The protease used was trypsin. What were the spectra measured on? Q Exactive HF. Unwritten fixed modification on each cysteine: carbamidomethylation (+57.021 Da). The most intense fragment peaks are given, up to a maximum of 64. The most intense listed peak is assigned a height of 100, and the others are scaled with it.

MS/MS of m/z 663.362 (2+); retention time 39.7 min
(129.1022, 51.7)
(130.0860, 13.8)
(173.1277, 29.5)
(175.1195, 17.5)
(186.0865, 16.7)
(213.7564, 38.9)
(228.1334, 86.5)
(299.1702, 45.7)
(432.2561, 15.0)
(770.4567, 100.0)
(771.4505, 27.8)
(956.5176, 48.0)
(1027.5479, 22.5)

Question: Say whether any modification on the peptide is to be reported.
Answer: None.

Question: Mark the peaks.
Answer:
175.1195,y1
432.2561,y4
770.4567,y7
956.5176,y9
1027.5479,y10
228.1334,b2
299.1702,b3
186.0865,internal NA

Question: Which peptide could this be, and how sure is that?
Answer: LNAAGEPIQGTVR - 0.99

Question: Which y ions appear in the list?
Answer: y1, y4, y7, y9 and y10.

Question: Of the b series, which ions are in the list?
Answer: b2 and b3.